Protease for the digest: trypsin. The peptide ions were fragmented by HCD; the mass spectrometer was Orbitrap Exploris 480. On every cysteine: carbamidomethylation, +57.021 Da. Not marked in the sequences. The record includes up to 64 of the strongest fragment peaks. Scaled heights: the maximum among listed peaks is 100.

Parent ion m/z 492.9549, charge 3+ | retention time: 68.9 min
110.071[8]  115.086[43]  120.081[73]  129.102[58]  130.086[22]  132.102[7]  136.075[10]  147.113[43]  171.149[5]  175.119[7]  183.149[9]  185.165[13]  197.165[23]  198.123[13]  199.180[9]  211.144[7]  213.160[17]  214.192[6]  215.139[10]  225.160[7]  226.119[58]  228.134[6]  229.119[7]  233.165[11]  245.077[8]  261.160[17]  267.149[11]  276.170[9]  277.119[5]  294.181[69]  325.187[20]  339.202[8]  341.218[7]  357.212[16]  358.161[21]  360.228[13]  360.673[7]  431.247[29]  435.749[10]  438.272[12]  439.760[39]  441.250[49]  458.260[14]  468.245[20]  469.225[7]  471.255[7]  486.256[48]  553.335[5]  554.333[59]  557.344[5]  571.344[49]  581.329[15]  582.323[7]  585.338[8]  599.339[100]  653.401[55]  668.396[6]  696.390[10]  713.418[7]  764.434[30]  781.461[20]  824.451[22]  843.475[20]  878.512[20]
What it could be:
* KLDEIPQVLFFK, probability 99%
Mods: none
Formula: C72H113N15O18
Precursor error: +2.8 ppm
Explained intensity: 85%
Bonds covered: 9 of 11
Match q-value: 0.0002
Cleavage: one end was not made by the enzyme
Peak annotations:
y1 147.113
y2 294.181
y3 441.250
y4 554.333
y5 653.401
y6 781.461
y7 878.512
y7^2 439.760
b3 357.212
b4 486.256
b5 599.339
b6 696.390
b7 824.451
y1-18 129.102
y1-17 130.086
y2-18 276.170
y6-17 764.434
y7-17^2 431.247
b2-17 225.160
b3-18 339.202
b4-18 468.245
b4-17 469.225
b5-18 581.329
a2 214.192
a4 458.260
a5 571.344
a6 668.396
int IP-28 183.149
int VL-28 185.165
int PQ-28 198.123
int IP 211.144
int VL 213.160
int PQ 226.119
int QV 228.134
int LD 229.119
int LF-28 233.165
int DE 245.077
int LF 261.160
int PQV 325.187
int QVL 341.218
int LDE 358.161
int VLF 360.228
int IPQV 438.272
int PQVLF 585.338
imm(F) 120.081